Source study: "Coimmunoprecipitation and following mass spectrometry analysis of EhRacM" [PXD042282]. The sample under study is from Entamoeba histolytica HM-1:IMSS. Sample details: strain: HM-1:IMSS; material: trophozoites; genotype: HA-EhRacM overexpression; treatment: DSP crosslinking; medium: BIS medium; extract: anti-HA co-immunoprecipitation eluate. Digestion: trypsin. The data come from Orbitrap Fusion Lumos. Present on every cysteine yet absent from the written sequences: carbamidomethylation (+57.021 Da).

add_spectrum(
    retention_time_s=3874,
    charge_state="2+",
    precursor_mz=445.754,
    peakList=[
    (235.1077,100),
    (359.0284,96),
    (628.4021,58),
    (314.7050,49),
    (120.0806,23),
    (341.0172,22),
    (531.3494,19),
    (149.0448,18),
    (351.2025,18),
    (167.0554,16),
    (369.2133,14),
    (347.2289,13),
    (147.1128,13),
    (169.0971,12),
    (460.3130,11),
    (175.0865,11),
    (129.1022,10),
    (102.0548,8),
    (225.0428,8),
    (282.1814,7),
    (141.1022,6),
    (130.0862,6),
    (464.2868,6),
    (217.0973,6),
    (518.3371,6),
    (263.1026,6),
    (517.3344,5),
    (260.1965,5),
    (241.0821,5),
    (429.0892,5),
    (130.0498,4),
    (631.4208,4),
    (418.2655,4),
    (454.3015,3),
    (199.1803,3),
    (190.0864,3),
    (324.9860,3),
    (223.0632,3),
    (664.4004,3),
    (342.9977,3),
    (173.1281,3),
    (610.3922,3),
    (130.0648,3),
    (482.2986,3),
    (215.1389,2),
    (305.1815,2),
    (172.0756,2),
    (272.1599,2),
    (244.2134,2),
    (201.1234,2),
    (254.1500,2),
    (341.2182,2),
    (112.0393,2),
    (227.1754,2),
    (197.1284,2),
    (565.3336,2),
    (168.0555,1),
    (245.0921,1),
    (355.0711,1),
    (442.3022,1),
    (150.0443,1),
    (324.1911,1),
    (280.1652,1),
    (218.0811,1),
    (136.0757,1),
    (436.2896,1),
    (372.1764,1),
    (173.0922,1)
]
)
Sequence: DFPALSIK
Confidence in the match: 99%
Modified residues: none; Formula: C42H67N9O12; Bond coverage: 6 of 7; Source protein: H(+)-transporting two-sector ATPase (EHI_043010, A0A8U0WNY3); Organism: Entamoeba histolytica; Measured neutral mass: 889.493 Da
Ion assignments: immonium F 120.0806, y1-H2O 129.1022, y1-NH3 130.0862, PA-CO internal 141.1022, y1 147.1128, PA internal 169.0971, LS-CO internal 173.1281, LS internal 201.1234, a2 235.1077, b2-H2O 245.0921, ALS-H2O internal 254.1500, y2 260.1965, b2 263.1026, ALS internal 272.1599, PAL internal 282.1814, y6 2+ 314.7050, y3 347.2289, PALS internal 369.2133, y4-H2O 442.3022, y4 460.3130, PALSI internal 482.2986, y5 531.3494, y6-H2O 610.3922, y6 628.4021